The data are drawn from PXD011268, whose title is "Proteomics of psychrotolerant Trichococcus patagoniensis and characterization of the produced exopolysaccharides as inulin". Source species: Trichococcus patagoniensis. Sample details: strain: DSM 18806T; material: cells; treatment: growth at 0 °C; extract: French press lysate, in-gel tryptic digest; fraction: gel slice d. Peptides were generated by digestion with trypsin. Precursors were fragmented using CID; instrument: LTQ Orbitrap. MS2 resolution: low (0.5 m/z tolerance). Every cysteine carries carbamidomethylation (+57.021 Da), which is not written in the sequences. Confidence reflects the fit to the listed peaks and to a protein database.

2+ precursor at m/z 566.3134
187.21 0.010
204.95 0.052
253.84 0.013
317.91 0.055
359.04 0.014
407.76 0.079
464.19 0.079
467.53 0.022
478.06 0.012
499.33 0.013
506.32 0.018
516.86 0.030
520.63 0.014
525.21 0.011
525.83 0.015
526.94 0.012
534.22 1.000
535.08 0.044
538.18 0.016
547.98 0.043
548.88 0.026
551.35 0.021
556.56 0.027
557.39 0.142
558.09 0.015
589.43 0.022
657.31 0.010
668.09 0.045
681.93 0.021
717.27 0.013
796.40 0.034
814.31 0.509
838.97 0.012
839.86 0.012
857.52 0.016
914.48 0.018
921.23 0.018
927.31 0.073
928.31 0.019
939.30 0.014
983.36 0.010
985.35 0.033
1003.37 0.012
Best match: GM[Oxidation]LPKNSLGAK [near certain, 99%]
Modified residues: oxidation on M2 | Chemical formula: C48H86N14O15S | Calculated monoisotopic mass: 1130.6118 Da | Precursor error: +0.4 ppm | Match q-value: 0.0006 | Protein match: Large ribosomal subunit protein uL13 (rplM, A0A2T5IHD5) | Location: 108-118 | Observed mass: 1130.612 Da | Order not fixed by the main ion series: G1-M2, P4-A10
Marked peaks: y8 at 814.31 | prec-H2O^2 at 557.39 | y8^2 at 407.76 | y9^2 at 464.19 | y9 at 927.31 | b3 at 317.91 | b2 at 204.95 | y8-H2O at 796.40 | b10 at 985.35 | y9+i at 928.31